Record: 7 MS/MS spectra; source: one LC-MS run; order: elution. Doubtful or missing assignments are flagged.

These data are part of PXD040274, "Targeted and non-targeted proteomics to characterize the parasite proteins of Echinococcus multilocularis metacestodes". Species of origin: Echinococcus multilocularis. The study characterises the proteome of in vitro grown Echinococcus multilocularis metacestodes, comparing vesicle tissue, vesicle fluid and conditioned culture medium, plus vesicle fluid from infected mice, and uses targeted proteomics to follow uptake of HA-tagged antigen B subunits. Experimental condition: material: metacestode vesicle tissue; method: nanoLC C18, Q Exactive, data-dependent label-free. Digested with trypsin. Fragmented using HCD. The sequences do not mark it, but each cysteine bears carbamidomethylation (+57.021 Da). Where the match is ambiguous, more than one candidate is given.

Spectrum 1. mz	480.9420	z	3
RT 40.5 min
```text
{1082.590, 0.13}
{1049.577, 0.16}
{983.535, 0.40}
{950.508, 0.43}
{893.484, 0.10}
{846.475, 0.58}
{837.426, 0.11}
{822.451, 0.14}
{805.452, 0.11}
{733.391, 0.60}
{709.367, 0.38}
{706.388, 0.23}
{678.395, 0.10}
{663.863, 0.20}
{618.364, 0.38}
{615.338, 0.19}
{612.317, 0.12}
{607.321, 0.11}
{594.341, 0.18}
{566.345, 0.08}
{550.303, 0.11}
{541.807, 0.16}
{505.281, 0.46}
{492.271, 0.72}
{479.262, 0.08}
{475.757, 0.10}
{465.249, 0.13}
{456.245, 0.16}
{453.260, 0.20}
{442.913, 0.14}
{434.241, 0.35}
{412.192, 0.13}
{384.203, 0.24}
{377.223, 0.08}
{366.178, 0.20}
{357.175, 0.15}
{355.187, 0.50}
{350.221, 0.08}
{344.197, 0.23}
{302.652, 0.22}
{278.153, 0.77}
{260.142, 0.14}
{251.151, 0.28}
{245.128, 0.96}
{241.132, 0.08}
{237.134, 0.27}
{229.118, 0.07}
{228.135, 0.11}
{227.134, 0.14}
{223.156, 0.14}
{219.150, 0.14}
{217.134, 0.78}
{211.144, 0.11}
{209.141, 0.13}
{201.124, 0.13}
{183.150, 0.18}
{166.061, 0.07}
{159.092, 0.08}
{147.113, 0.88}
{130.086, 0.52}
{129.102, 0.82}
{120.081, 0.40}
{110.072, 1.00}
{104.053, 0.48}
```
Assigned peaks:
mz,ion
147.113,y1
278.153,y2
377.223,y3
434.241,y4
505.281,y5
618.364,y6
733.391,y7
846.475,y8
983.535,y9
492.271,y9++
541.807,y10++
615.338,y11++
663.863,y12++
442.913,y12+++
211.144,b2
594.341,b5
822.451,b7
129.102,y1-H2O
130.086,y1-NH3
260.142,y2-H2O
183.150,a2
566.345,a5
201.124,internal LD-CO
209.141,internal VH-CO
217.134,internal PF-CO
223.156,internal HL-CO
228.135,internal AGV
229.118,internal LD
237.134,internal VH
245.128,internal PF
251.151,internal HL
344.197,internal PFV
350.221,internal VHL
357.175,internal DIAG
366.178,internal HLD
384.203,internal FVH
465.249,internal VHLD
479.262,internal HLDI
709.367,internal PFVHLD
104.053,Imm-M
110.072,Imm-H
120.081,Imm-F
Peptide call: IPFVHLDIAGVMK at M+1
Confidence: high, 99%
Intensity explained: 80% | Cleavages seen: 12 of 12 | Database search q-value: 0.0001 | Taxon: Echinococcus multilocularis

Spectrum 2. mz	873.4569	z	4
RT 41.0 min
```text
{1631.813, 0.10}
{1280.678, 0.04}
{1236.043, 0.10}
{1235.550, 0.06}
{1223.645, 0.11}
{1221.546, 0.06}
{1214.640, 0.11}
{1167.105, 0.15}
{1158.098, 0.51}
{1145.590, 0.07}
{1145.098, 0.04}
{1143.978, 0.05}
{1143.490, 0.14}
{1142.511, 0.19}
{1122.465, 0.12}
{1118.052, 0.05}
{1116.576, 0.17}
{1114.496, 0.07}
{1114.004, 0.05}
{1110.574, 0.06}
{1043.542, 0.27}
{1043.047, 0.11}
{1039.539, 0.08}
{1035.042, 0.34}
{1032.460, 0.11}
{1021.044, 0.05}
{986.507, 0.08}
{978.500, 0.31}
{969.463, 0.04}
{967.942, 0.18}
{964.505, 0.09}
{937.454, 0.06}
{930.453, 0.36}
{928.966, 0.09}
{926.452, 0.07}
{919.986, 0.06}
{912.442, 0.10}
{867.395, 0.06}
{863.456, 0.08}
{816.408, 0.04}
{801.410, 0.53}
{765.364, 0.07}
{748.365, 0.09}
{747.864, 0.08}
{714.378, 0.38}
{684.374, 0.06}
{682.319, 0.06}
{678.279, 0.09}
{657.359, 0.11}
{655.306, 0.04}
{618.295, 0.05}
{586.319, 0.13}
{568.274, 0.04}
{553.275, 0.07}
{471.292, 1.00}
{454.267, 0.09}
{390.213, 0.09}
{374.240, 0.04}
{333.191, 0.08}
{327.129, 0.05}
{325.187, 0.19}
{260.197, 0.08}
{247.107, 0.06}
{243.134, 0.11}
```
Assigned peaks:
mz,ion
260.197,y2
374.240,y3
471.292,y4
586.319,y5
657.359,y6
714.378,y7
801.410,y8
930.453,y9
1043.542,y10
926.452,b9
1039.539,b10
1110.574,b11
1631.813,b16
816.408,b16++
928.966,b18++
978.500,b19++
1035.042,b20++
1116.576,b21++
1167.105,b22++
1223.645,b23++
454.267,y4-NH3
912.442,y9-H2O
1145.590,y21-H2O++
1158.098,b22-H2O++
1214.640,b23-H2O++
243.134,internal EL
325.187,internal PQV
327.129,internal DPN
Peptide call: TELGSSTLHLAAQQGHPQVIYTLLESGADPNLK at M+2
Confidence: high, 99%
Intensity explained: 67% | Cleavages seen: 18 of 32 | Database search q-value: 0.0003 | Taxon: Echinococcus multilocularis

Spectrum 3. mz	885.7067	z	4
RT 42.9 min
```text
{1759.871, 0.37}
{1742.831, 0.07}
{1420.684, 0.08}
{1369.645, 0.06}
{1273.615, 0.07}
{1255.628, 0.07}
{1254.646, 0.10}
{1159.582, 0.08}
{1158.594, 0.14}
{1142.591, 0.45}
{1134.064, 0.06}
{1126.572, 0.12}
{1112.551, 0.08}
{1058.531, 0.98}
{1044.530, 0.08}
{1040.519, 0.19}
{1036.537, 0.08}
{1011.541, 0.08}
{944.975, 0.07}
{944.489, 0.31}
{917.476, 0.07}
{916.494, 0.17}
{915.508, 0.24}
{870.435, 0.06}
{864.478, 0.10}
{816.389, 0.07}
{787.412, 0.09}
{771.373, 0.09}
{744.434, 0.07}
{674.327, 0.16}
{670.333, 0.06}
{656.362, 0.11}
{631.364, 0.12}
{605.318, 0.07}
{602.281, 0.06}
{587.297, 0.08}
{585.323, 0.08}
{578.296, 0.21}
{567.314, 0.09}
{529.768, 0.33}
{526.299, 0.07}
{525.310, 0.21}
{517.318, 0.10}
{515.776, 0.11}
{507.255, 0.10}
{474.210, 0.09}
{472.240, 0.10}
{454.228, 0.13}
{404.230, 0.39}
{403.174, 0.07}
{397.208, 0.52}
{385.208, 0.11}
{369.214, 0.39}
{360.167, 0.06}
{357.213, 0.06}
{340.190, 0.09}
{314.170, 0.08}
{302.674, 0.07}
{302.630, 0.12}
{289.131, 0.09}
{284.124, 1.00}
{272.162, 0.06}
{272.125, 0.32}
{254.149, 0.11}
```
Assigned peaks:
mz,ion
404.230,y3
517.318,y4
631.364,y5
744.434,y6
915.508,y8
1044.530,y9
1158.594,y10
1273.615,y11
1420.684,y12
1759.871,y15
1036.537,y18++
1142.591,y20++
272.125,b3
385.208,b4
472.240,b5
585.323,b6
656.362,b7
816.389,b8
944.489,b9
1058.531,b10
529.768,b10++
578.296,b11++
1254.646,b12
1255.628,y11-H2O
1742.831,y15-NH3
1134.064,y20-NH3++
454.228,b5-H2O
567.314,b6-H2O
1040.519,b10-H2O
357.213,a4
916.494,a9
254.149,internal SLA-H2O
272.162,internal SLA
284.124,internal PDA
289.131,internal CK
314.170,internal AEL
360.167,internal ACK
397.208,internal PDAL
403.174,internal CKN
474.210,internal ACKN
602.281,internal PELFD
Peptide call: AAELSLACKNPVPDALKPELFDNEGNLNIWAK at M+2
Confidence: high, 99%
Intensity explained: 77% | Cleavages seen: 21 of 31 | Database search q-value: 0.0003 | Taxon: Echinococcus multilocularis

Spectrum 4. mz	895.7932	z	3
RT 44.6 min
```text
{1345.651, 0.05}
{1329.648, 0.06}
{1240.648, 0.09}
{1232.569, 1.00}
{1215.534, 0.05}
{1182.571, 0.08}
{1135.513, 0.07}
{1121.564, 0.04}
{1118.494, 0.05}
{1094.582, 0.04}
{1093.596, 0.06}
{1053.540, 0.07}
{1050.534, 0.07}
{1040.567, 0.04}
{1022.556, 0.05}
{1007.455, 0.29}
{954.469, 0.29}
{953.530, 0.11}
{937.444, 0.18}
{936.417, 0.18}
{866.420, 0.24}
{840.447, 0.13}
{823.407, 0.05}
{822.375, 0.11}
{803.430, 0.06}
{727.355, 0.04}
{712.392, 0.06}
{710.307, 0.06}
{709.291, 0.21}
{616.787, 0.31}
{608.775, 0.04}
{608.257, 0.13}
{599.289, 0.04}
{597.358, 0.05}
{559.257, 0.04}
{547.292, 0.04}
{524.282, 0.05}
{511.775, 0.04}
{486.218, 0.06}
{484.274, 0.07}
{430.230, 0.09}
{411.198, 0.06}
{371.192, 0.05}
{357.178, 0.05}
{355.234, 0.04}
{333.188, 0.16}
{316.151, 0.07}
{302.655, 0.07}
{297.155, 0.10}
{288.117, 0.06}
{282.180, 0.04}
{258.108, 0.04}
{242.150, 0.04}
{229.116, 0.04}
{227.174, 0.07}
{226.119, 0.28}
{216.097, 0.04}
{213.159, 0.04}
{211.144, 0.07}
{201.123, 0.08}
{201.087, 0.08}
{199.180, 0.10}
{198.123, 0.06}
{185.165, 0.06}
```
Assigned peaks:
mz,ion
333.188,y3
709.291,y6
822.375,y7
936.417,y8
1007.455,y9
1135.513,y10
1232.569,y11
616.787,y11++
1345.651,y12
866.420,y16++
227.174,b2
355.234,b3
484.274,b4
597.358,b5
712.392,b6
840.447,b7
953.530,b8
1040.567,b9
1240.648,b11
216.097,y4-NH3++
1118.494,y10-NH3
559.257,y10-H2O++
1215.534,y11-NH3
823.407,b7-NH3
1022.556,b9-H2O
1093.596,b10-H2O
1094.582,b10-NH3
199.180,a2
185.165,internal VI-CO
198.123,internal PQ-CO
201.087,internal AE
201.123,internal LS
211.144,internal IP
213.159,internal VI
226.119,internal PQ
229.116,internal LD
242.150,internal LQ
258.108,internal QE
288.117,internal SAE
297.155,internal PQA
357.178,internal LDQ
371.192,internal LQE
411.198,internal PQAN
486.218,internal QELD
524.282,internal PQANL
Peptide call: LLQELDQLSAEVIPQANLTCDSAR at M+1
Confidence: high, 99%
Intensity explained: 77% | Cleavages seen: 17 of 23 | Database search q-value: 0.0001 | Taxon: Echinococcus multilocularis

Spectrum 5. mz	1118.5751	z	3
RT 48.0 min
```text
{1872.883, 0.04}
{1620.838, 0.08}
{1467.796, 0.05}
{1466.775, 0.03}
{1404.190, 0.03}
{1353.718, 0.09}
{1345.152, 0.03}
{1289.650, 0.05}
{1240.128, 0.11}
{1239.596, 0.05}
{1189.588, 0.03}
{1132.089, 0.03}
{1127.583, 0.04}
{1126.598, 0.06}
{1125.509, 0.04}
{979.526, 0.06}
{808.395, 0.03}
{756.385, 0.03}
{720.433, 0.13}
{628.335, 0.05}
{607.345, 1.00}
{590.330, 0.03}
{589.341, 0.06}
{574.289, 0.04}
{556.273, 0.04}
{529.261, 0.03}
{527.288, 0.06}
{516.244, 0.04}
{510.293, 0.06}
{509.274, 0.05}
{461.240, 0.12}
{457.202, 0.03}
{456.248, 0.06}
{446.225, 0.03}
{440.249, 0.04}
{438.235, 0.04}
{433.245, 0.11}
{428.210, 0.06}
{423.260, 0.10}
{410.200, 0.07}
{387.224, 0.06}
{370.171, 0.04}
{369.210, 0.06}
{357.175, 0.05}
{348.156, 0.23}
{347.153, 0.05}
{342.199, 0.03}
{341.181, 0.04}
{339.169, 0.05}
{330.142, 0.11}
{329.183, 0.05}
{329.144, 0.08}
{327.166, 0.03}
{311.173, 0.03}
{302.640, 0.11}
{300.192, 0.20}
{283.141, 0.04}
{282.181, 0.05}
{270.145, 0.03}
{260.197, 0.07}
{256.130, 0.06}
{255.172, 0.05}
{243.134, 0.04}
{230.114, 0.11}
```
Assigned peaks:
mz,ion
260.197,y2
423.260,y3
510.293,y4
607.345,y5
720.433,y6
979.526,y8
1126.598,y9
1353.718,y11
1132.089,y19++
1189.588,y20++
1240.128,y21++
1289.650,y22++
1404.190,y24++
300.192,b3
387.224,b4
589.341,y5-H2O
1345.152,y23-NH3++
282.181,b3-H2O
369.210,b4-H2O
456.248,b5-H2O
527.288,b6-H2O
628.335,b7-H2O
756.385,b8-H2O
230.114,internal TQ
311.173,internal TQV-H2O
329.183,internal TQV
348.156,internal PSY
461.240,internal IPSY
Peptide call: SLVSSATQVTDTLN(deam)ENSHLLNFCVIPSYLK at M+2
Confidence: very low, 30%
Could also be: SLVSSATQVTDTLNENSHLLN(deam)FCVIPSYLK at M+2 - very low, 30%; SLVSSATQVTDTLNEN(deam)SHLLNFCVIPSYLK at M+2 - very low, 30%
Taxon: Echinococcus multilocularis

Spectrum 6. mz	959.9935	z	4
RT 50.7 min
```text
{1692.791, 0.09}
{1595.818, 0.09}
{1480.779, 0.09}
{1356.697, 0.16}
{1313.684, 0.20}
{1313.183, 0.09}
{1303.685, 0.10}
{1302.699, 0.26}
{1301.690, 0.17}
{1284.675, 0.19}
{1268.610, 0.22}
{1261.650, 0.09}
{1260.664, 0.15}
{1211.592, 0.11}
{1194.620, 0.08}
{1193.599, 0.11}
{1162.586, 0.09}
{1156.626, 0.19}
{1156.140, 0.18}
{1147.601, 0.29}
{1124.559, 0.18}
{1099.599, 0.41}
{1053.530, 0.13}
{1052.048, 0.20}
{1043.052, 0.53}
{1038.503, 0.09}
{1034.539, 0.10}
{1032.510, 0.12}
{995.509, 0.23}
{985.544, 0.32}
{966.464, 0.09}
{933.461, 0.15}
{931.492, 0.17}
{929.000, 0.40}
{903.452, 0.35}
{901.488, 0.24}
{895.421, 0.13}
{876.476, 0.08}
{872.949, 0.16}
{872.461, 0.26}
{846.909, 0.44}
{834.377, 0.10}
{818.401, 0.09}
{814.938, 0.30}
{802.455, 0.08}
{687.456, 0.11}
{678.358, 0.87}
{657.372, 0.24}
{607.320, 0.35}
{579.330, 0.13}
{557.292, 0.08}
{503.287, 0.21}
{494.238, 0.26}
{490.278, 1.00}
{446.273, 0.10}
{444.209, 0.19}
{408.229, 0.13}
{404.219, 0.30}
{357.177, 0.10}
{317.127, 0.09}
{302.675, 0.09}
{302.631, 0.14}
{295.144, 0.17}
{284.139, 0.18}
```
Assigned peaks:
mz,ion
490.278,y4
657.372,y11++
814.938,y14++
872.461,y15++
929.000,y16++
985.544,y17++
1043.052,y18++
1099.599,y19++
1156.140,y20++
1284.675,y22++
1313.183,y23++
1356.697,y24++
1053.530,y27+++
357.177,b3
494.238,b4
607.320,b5
678.358,b6
1124.559,b9
1211.592,b10
1268.610,b11
1034.539,y18-NH3++
1038.503,b18-NH3++
579.330,a5
284.139,internal PW
1313.684,y23++ isotope
Peptide call: DIQHLAPWYSGPCLLDIIDSLDKVERPVDAPFR at M+1
Confidence: high, 99%
Intensity explained: 53% | Cleavages seen: 16 of 32 | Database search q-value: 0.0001 | Taxon: Echinococcus multilocularis

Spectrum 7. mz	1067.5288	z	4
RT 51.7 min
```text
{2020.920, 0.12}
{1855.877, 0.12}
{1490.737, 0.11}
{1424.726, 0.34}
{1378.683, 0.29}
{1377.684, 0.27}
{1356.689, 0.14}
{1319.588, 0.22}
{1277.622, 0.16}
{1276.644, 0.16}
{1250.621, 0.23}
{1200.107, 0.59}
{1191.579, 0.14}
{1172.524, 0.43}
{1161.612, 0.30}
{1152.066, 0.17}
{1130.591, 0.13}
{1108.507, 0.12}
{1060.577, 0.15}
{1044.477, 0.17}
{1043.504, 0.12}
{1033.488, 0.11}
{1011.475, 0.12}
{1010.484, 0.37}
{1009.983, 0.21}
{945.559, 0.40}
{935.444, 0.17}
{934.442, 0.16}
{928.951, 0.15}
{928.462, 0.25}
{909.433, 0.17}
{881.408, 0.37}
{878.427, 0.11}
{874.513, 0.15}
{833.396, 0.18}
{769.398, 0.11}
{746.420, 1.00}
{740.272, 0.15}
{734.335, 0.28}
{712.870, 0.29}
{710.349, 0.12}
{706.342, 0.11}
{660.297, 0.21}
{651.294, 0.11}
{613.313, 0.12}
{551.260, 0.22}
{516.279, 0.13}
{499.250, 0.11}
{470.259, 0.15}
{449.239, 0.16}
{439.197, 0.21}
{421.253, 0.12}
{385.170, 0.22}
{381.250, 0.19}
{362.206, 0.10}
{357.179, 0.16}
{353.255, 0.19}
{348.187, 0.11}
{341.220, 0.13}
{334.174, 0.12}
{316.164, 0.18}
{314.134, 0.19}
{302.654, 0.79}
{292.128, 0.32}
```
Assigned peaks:
mz,ion
421.253,y3
746.420,y6
874.513,y7
945.559,y8
1060.577,y9
1161.612,y10
1276.644,y11
1377.684,y12
1855.877,y16
928.462,y16++
1009.983,y17++
1200.107,y21++
1250.621,y22++
734.335,b6
881.408,b7
1044.477,b8
1172.524,b9
1319.588,b10
660.297,b10++
1191.579,y21-NH3++
651.294,b10-H2O++
706.342,a6
292.128,internal YQ
316.164,internal FVS-H2O
334.174,internal FVS
348.187,internal SFL
362.206,internal FLT
381.250,internal PGII
439.197,internal FYQ
449.239,internal SFLT
1010.484,y17++ isotope
1378.683,y12 isotope
Peptide call: KEDTM(ox)IFYQFVSFLTPGIIYSYDLTDTDAKPEVVFR at M+2
Confidence: fairly high, 90%
Intensity explained: 59% | Cleavages seen: 17 of 35 | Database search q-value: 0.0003 | Taxon: Echinococcus multilocularis